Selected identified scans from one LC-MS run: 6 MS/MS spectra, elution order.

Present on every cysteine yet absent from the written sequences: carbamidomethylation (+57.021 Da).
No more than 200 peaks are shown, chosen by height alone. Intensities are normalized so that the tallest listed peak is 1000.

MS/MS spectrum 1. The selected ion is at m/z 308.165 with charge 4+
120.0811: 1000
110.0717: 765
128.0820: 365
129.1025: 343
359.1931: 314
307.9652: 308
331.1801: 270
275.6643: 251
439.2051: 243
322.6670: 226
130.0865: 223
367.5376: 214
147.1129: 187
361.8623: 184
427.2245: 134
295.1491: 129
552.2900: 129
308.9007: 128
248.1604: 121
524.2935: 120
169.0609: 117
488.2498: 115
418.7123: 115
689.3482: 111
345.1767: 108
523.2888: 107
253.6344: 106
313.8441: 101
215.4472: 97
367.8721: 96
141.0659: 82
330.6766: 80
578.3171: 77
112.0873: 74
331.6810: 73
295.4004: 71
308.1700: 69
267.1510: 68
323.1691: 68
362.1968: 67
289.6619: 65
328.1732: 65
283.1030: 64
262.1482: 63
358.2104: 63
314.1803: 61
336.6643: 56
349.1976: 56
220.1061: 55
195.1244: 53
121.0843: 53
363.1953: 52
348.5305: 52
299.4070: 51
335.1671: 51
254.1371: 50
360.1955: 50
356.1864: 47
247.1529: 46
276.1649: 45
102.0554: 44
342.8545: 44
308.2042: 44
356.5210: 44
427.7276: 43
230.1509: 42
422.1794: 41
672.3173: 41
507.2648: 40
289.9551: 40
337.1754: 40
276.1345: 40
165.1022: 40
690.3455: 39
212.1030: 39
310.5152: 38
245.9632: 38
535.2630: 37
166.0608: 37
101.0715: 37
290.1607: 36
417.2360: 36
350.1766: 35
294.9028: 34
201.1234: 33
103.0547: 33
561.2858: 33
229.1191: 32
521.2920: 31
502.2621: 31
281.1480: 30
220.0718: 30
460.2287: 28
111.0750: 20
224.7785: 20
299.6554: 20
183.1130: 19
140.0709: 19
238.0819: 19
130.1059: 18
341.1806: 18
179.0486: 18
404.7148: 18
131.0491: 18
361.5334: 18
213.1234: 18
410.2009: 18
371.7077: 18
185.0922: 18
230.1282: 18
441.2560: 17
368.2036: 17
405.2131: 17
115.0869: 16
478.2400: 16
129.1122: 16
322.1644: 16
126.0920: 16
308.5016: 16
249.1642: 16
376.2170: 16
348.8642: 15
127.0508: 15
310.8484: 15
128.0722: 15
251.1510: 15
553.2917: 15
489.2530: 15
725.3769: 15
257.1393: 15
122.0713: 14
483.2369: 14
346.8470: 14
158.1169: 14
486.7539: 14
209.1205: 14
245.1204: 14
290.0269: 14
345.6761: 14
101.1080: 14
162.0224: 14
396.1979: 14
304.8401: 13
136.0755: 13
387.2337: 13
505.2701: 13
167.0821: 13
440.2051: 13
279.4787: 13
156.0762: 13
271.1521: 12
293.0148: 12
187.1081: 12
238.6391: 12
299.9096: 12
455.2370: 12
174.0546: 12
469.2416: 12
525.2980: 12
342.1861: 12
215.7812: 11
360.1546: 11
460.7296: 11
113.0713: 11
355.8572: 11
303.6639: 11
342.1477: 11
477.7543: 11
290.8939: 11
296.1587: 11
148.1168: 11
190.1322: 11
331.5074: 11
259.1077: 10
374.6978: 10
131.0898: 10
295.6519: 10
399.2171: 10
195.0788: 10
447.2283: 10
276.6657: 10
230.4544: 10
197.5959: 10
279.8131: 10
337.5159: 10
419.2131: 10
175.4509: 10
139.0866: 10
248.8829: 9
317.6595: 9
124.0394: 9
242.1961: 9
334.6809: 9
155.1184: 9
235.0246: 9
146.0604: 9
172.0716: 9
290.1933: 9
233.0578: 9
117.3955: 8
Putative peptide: EGNRIHFQTK
Conf.: confident
What each peak is:
y1	147.11
y2	248.16
y3	376.22
y4	523.29
y4 2+	262.15
y5 2+	330.68
y7 3+	310.52
y8 3+	348.53
y9 3+	367.54
y1-H2O	129.10
y1-NH3	130.09
y2-H2O	230.15
y3-H2O	358.21
y3-NH3	359.19
y4-NH3 2+	253.63
y5-NH3 2+	322.16
b2-H2O	169.06
b3-H2O	283.10
b4-H2O	439.21
b4-H2O 2+	220.11
b5-H2O	552.29
b6-H2O	689.35
b6-H2O 2+	345.18
b7-H2O 2+	418.71
b8-NH3 2+	483.24
a1	102.06
precursor-H2O 4+	303.66
GN internal	172.07
IH internal	251.15
NR internal	271.15
FQ internal	276.13
GNR internal	328.17
GNRI internal	441.26
NRIH internal	521.29
imm Q	101.07
imm K	101.11
imm H	110.07
imm R-NH3	112.09
imm F	120.08
imm R	129.11
imm H isotope	111.08
imm F isotope	121.08
y1-H2O isotope	130.11
y1-NH3 isotope	131.09
y1 isotope	148.12
y2 isotope	249.16
y4-NH3 2+ isotope	254.14
y7 3+ isotope	310.85
b6-H2O 2+ isotope	345.68
y8 3+ isotope	348.86
y3-NH3 isotope	360.20
y9 3+ isotope	367.87
y9 3+ 2nd isotope	368.20
b7-H2O 2+ isotope	419.21
b4-H2O isotope	440.21
b5-H2O isotope	553.29
b6-H2O isotope	690.35

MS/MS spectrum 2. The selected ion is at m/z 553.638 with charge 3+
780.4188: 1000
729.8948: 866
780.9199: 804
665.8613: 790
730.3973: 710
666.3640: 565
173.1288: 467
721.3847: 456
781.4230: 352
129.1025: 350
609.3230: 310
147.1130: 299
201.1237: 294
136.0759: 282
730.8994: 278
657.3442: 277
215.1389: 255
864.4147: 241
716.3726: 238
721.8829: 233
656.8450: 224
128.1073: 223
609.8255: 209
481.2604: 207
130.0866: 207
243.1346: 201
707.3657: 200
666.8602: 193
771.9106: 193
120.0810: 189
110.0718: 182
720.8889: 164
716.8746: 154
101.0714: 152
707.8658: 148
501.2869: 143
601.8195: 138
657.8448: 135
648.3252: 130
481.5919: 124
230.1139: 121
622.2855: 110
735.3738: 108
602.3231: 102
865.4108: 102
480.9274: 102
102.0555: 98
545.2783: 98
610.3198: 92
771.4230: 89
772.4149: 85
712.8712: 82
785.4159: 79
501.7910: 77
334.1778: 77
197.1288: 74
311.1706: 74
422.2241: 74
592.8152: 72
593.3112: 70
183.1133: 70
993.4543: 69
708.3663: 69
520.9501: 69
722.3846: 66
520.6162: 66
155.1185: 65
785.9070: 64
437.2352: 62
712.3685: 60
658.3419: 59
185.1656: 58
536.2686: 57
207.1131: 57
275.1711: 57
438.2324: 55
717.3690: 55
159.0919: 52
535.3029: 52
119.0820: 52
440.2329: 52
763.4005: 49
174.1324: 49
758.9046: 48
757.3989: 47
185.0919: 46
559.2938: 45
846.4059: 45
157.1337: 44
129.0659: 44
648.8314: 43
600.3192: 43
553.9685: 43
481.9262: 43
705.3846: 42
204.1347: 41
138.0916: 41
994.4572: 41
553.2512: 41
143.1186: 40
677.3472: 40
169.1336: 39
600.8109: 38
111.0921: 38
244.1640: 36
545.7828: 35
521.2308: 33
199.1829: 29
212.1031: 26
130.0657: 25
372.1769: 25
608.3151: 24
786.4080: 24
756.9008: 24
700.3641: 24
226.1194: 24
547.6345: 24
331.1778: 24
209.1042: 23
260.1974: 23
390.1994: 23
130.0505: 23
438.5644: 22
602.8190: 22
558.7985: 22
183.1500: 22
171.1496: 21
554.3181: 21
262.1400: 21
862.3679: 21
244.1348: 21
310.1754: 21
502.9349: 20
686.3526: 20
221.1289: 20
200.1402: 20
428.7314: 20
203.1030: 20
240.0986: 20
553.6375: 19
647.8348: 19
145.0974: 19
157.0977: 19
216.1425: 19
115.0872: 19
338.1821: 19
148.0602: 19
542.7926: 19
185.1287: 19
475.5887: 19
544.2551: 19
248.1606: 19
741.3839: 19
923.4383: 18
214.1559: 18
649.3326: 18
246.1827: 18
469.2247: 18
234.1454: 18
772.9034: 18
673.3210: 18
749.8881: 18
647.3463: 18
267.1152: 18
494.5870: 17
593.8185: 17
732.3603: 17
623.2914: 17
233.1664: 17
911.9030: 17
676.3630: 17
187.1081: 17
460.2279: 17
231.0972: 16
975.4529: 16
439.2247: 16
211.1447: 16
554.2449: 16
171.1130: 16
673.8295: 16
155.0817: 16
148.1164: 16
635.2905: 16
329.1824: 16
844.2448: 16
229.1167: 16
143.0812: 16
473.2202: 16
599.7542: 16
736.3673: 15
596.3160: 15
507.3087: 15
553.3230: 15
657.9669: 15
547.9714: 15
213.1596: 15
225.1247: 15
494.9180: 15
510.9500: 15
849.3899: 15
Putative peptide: VTQLTDRWQRIDK
Conf.: confident
What each peak is:
y1	147.11
y2	262.14
y7 2+	501.29
y8 2+	558.80
y9 2+	609.32
y10 2+	665.86
y11 2+	729.89
y12 2+	780.42
y12 3+	520.62
b2	201.12
b3	329.18
b12 2+	756.90
y1-H2O	129.10
y1-NH3	130.09
y9-H2O 2+	600.32
y9-NH3 2+	600.81
y11-H2O 2+	720.89
y11-NH3 2+	721.38
y12-NH3 2+	771.91
b2-H2O	183.11
b3-H2O	311.17
a2	173.13
precursor-H2O 3+	547.63
precursor 3+	553.64
LT-H2O internal	197.13
TQ-H2O internal	212.10
LT internal	215.14
ID internal	229.12
TQ internal	230.11
imm Q	101.07
imm W	159.09
y1 isotope	148.12
a2 isotope	174.13
LT internal isotope	216.14
y7 2+ isotope	501.79
y12 3+ isotope	520.95
precursor-H2O 3+ isotope	547.97
y9 2+ isotope	609.83
y10 2+ isotope	666.36
y10 2+ 2nd isotope	666.86
y11-NH3 2+ isotope	721.88
y11-NH3 2+ 2nd isotope	722.38
y11 2+ isotope	730.40
y11 2+ 2nd isotope	730.90
y12-NH3 2+ isotope	772.41
y12 2+ isotope	780.92
y12 2+ 2nd isotope	781.42

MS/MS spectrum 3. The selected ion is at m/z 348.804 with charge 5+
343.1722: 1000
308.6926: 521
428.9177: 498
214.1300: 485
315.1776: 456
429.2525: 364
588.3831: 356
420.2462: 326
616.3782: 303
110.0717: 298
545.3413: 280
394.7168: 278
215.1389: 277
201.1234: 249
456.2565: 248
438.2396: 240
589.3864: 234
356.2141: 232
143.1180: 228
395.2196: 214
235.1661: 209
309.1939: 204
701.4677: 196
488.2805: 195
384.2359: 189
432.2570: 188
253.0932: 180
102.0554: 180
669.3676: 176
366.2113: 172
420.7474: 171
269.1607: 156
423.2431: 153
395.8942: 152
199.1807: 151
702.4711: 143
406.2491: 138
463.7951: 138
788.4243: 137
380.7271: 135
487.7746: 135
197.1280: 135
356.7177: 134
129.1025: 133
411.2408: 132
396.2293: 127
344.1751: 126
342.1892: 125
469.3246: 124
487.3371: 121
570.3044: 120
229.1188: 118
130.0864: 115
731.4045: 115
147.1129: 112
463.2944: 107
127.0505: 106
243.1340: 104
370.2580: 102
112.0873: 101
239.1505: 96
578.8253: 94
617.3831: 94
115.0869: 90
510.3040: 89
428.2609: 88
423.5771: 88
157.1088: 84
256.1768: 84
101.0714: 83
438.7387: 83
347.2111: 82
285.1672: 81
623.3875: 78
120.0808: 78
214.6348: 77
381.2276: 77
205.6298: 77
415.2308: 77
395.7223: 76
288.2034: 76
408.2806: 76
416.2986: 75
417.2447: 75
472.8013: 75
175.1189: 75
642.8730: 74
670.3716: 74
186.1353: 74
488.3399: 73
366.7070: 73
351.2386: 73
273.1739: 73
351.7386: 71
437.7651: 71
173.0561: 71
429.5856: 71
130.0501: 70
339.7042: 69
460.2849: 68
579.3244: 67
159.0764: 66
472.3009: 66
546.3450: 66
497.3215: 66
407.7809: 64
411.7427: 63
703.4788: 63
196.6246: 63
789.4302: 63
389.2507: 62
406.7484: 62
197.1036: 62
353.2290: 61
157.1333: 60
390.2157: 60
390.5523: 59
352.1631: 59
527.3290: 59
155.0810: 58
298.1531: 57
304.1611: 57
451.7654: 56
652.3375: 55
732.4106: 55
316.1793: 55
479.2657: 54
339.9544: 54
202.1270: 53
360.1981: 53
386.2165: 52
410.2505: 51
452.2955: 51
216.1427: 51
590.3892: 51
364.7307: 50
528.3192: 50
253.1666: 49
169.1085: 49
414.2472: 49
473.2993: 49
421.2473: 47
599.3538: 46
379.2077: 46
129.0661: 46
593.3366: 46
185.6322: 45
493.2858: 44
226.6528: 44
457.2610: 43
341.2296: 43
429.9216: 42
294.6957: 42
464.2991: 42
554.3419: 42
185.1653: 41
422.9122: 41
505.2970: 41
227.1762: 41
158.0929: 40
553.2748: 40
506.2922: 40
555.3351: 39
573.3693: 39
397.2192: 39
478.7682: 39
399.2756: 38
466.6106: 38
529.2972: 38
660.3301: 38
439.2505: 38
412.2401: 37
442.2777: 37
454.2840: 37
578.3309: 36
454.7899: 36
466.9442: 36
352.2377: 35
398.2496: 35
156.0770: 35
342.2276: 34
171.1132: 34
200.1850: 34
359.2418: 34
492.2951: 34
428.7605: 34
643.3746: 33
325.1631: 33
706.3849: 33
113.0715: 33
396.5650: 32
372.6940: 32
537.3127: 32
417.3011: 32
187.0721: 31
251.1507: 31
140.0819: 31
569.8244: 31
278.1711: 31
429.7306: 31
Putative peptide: RGEIVRQIGDALREK
Conf.: confident
What each peak is:
y1	147.11
y3	432.26
y4	545.34
y4 2+	273.17
y5	616.38
y5 2+	308.69
y6	731.40
y7	788.42
y7 2+	394.72
y10 2+	593.34
y10 3+	395.89
y11 2+	642.87
y11 3+	428.92
y12 3+	466.61
b2	214.13
b3	343.17
b4	456.26
b6 2+	356.21
b7 2+	420.25
b9 2+	505.30
y1-H2O	129.10
y1-NH3	130.09
y3-H2O	414.25
y3-NH3	415.23
y4-H2O	527.33
y4-NH3	528.32
y5-NH3	599.35
b2-NH3	197.10
b3-H2O	325.16
b5-H2O	537.31
b5-H2O 2+	269.16
b7-H2O 2+	411.24
a2	186.14
a3	315.18
a4	428.26
IG-CO internal	143.12
GE-CO internal	159.08
IG internal	171.11
GD internal	173.06
GE internal	187.07
EI-CO internal	215.14
EI internal	243.13
VR internal	256.18
RQ internal	285.17
ALR internal	341.23
VRQ internal	384.24
RQI internal	398.25
IVRQ internal	497.32
imm Q	101.07
imm E	102.06
imm R-NH3	112.09
EI-CO internal isotope	216.14
y5 2+ isotope	309.19
a3 isotope	316.18
b3 isotope	344.18
b6 2+ isotope	356.72
y7 2+ isotope	395.22
y7 2+ 2nd isotope	395.72
y10 3+ isotope	396.23
y10 3+ 2nd isotope	396.57
b7-H2O 2+ isotope	411.74
b7 2+ isotope	420.75
b7 2+ 2nd isotope	421.25
y11 3+ isotope	429.25
y11 3+ 2nd isotope	429.59
y11 3+ 3rd isotope	429.92
b4 isotope	457.26
y12 3+ isotope	466.94
y4 isotope	546.35
y5 isotope	617.38
y11 2+ isotope	643.37
y6 isotope	732.41
y7 isotope	789.43

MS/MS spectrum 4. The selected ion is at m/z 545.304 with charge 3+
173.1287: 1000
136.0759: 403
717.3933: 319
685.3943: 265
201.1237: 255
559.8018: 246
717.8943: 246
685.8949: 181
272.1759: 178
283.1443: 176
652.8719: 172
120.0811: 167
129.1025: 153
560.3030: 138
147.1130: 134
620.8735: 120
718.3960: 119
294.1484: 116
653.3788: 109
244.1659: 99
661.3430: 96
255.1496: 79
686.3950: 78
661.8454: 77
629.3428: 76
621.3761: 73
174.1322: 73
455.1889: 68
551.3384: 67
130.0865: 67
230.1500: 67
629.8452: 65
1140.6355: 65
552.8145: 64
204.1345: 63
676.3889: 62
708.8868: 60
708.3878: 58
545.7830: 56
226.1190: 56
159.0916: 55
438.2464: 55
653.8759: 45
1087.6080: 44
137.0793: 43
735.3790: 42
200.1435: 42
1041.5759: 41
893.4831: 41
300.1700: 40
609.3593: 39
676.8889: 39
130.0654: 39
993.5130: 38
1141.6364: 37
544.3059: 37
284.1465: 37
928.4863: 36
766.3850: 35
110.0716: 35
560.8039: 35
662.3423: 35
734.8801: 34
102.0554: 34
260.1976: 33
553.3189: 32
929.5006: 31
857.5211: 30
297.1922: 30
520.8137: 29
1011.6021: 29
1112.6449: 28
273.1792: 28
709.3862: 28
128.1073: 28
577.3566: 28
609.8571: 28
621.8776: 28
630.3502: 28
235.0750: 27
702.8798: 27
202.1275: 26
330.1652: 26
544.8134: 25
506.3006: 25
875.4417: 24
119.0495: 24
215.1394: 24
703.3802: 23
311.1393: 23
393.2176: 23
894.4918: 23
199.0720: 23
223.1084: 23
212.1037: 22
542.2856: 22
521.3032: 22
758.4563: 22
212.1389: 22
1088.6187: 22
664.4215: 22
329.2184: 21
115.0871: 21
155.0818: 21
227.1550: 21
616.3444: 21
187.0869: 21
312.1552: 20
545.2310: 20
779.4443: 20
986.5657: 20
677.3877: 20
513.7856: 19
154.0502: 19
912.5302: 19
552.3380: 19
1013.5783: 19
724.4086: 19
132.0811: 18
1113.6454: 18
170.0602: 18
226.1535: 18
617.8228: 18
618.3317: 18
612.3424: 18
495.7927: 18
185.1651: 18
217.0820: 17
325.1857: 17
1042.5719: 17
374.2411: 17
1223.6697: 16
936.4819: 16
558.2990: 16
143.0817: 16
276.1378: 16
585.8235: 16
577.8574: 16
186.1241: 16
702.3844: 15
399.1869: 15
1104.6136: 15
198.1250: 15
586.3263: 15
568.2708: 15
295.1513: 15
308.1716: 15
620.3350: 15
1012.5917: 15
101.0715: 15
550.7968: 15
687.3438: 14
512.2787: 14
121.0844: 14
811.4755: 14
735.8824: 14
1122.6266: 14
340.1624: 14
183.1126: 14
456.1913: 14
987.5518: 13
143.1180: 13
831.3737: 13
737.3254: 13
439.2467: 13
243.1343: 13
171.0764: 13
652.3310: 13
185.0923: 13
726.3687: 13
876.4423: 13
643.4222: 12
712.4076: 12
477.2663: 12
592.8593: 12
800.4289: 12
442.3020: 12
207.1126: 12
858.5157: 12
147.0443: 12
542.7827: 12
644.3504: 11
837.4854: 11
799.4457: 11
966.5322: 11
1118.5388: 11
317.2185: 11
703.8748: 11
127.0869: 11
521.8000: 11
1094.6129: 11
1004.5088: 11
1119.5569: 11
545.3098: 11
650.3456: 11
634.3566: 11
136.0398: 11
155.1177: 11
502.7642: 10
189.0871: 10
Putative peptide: SLESINSRLQLVM[Oxidation]K
Conf.: confident
What each peak is:
y1	147.11
y2	294.15
y3	393.22
y4	506.30
y5	634.36
y8 2+	495.79
y9	1104.61
y9 2+	552.81
y10 2+	609.36
y11 2+	652.87
y12 2+	717.39
b2	201.12
b3	330.17
y1-H2O	129.10
y1-NH3	130.09
y2-CH4SO	230.15
y2-H2O	276.14
y3-CH4SO	329.22
y4-CH4SO	442.30
y9-CH4SO 2+	520.81
y10-CH4SO 2+	577.36
y11-CH4SO 2+	620.87
y12-CH4SO 2+	685.39
y12-H2O 2+	708.39
y12-NH3 2+	708.89
b2-H2O	183.11
b3-H2O	312.16
b4-H2O	399.19
b11-H2O	1223.67
b11-H2O 2+	612.34
a2	173.13
imm Q	101.07
imm E	102.06
a2 isotope	174.13
b2 isotope	202.13
y2 isotope	295.15
y9 2+ isotope	553.32
y10-CH4SO 2+ isotope	577.86
y10 2+ isotope	609.86
y11-CH4SO 2+ isotope	621.38
y11-CH4SO 2+ 2nd isotope	621.88
y11 2+ isotope	653.38
y11 2+ 2nd isotope	653.88
y12-CH4SO 2+ isotope	685.89
y12-CH4SO 2+ 2nd isotope	686.40
y12-NH3 2+ isotope	709.39
y12 2+ isotope	717.89
y12 2+ 2nd isotope	718.40
Likely interfering peptide: YFSM[Oxidation]TEVDRLGIGK/3 at m/z 544.61, with y2 204.13, b2 311.14, y3 317.22, y4 374.24, y6 643.42, y7 758.46, y8 857.52, y9 986.57, y10 1087.61

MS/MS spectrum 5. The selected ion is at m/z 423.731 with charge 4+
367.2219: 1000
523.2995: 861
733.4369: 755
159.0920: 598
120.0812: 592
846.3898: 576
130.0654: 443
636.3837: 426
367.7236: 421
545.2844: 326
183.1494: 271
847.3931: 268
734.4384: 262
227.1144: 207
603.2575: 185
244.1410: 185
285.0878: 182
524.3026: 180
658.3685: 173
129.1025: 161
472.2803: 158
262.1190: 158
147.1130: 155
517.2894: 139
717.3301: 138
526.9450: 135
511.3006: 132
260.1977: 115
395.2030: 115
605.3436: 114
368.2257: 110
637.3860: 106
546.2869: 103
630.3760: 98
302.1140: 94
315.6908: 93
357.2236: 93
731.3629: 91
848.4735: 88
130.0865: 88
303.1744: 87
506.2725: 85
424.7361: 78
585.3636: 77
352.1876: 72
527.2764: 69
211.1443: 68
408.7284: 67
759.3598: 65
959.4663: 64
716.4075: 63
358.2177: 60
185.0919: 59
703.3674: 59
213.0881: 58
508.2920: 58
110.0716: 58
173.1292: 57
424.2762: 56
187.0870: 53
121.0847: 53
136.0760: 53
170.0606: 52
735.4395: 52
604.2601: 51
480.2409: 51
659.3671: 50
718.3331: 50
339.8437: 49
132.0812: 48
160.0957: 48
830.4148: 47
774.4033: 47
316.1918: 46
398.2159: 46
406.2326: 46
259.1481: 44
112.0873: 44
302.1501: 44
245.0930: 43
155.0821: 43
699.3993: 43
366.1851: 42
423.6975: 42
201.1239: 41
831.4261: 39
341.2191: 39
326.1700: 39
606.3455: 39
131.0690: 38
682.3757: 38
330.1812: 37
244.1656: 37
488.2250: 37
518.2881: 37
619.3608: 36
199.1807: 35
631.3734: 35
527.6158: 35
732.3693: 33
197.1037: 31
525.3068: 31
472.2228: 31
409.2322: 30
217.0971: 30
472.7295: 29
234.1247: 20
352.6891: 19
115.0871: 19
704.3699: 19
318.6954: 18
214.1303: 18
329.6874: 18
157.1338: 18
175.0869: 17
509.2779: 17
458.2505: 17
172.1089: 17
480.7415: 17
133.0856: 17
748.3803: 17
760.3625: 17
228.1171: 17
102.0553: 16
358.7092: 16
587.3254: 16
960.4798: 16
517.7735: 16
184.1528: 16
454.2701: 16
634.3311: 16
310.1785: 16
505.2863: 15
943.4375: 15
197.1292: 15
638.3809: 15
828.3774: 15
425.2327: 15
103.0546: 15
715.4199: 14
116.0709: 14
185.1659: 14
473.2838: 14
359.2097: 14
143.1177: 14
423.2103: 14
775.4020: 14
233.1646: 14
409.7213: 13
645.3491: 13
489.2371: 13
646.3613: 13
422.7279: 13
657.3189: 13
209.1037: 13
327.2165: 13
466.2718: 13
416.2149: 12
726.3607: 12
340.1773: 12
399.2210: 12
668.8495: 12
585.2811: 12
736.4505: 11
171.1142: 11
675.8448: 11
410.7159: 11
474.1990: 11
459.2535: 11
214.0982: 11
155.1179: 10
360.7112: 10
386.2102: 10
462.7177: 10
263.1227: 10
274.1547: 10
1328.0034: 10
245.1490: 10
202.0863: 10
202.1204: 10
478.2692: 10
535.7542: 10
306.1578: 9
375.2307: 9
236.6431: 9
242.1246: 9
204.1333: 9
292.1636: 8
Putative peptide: LSRPGFWDPIGRYK
Conf.: confident
What each peak is:
y1	147.11
y2	310.18
y4	523.30
y5	636.38
y5 2+	318.70
y6	733.44
y6 2+	367.22
y6 3+	245.15
y8 2+	517.77
y13 3+	526.95
b2	201.12
b3	357.22
b5	511.30
b6	658.37
b6 2+	329.69
b8	959.47
b8 2+	480.24
y1-H2O	129.10
y1-NH3	130.09
y2-H2O	292.16
y4-H2O	505.29
y4-NH3	506.27
y5-NH3	619.36
y6-NH3	716.41
y6-NH3 2+	358.71
a2	173.13
a6	630.38
IG-CO internal	143.12
PG internal	155.08
IG internal	171.11
PI-CO internal	183.15
DP-CO internal	185.09
PI internal	211.14
DP internal	213.09
GR internal	214.13
SR internal	244.14
WD internal	302.11
PGF internal	302.15
DPI internal	326.17
IGR internal	327.22
SRPG internal	398.22
RPGF internal	458.25
PGFWD internal	603.26
imm R-NH3	112.09
imm F	120.08
imm Y	136.08
imm W	159.09
imm F isotope	121.08
imm W isotope	160.10
PI-CO internal isotope	184.15
y6-NH3 2+ isotope	359.21
y6 2+ isotope	367.72
y6 2+ 2nd isotope	368.23
SRPG internal isotope	399.22
RPGF internal isotope	459.25
b8 2+ isotope	480.74
y4 isotope	524.30
y4 2nd isotope	525.31
y13 3+ isotope	527.28
y13 3+ 2nd isotope	527.62
PGFWD internal isotope	604.26
a6 isotope	631.37
y5 isotope	637.39
b6 isotope	659.37
y6 isotope	734.44
y6 2nd isotope	735.44

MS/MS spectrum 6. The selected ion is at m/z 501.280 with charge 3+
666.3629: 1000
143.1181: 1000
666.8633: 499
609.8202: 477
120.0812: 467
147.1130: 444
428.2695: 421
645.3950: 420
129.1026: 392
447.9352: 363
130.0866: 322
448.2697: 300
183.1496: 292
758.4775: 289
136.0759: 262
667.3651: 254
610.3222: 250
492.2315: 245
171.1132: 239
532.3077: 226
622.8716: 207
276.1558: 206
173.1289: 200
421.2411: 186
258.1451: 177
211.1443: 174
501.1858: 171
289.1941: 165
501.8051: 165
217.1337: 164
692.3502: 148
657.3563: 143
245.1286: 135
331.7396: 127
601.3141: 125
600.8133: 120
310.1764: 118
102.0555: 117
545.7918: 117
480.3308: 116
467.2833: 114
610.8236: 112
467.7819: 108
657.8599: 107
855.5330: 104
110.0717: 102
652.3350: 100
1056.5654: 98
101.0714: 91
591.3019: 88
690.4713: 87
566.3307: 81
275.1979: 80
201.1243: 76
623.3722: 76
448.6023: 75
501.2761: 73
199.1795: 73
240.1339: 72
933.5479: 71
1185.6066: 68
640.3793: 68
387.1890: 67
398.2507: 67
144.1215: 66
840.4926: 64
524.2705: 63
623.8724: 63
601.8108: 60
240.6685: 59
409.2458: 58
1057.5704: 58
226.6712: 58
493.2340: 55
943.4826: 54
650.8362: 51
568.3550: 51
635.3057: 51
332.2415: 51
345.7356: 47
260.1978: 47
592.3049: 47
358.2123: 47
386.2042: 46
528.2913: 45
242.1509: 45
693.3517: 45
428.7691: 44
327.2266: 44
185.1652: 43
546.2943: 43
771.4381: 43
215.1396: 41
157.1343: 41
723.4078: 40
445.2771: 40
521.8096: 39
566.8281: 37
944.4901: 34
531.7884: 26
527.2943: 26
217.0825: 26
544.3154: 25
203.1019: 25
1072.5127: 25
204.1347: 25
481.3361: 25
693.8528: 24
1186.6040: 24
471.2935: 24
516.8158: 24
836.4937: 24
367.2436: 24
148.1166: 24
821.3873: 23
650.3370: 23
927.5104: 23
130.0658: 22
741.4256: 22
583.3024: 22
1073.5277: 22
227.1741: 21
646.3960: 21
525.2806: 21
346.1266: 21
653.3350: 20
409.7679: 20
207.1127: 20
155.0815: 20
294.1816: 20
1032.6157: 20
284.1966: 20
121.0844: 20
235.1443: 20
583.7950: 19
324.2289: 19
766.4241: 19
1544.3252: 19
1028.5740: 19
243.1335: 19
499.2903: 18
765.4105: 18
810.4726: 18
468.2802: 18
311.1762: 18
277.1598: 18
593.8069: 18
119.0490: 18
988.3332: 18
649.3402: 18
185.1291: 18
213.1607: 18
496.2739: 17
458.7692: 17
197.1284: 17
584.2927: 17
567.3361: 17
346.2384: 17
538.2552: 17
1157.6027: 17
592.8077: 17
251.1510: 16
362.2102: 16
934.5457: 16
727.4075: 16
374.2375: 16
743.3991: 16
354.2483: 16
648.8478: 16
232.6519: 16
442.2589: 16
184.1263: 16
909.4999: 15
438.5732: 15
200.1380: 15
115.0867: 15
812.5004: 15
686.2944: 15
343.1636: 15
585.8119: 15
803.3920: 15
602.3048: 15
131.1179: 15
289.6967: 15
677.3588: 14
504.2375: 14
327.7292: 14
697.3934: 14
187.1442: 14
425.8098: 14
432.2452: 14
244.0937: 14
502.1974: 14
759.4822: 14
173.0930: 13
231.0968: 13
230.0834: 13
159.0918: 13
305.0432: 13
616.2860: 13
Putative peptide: GLLQRLETVSEEK
Conf.: confident
What each peak is:
y1	147.11
y2	276.16
y3 2+	203.10
y4	492.23
y5	591.30
y6	692.35
y7	821.39
y9 2+	545.79
y10 2+	609.82
y11 2+	666.36
b2	171.11
b3	284.20
b5	568.36
y1-H2O	129.10
y1-NH3	130.09
y2-H2O	258.15
y2-NH3 2+	130.07
y3-H2O	387.19
y10-H2O 2+	600.81
y10-NH3 2+	601.31
y11-H2O 2+	657.36
a2	143.12
precursor 3+	501.28
SEE internal	346.13
LQR internal	398.25
QRLE internal	527.29
imm Q	101.07
imm E	102.06
a2 isotope	144.12
y1 isotope	148.12
y2 isotope	277.16
y4 isotope	493.23
y9 2+ isotope	546.29
y5 isotope	592.30
y10-NH3 2+ isotope	601.81
y10 2+ isotope	610.32
y10 2+ 2nd isotope	610.82
y11-H2O 2+ isotope	657.86
y11 2+ isotope	666.86
y11 2+ 2nd isotope	667.37
y6 isotope	693.35

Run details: The sample was obtained from Homo sapiens. Sample conditions: method: Q Exactive, LC-MS/MS. The peptides result from digestion with trypsin. Fragmentation by HCD.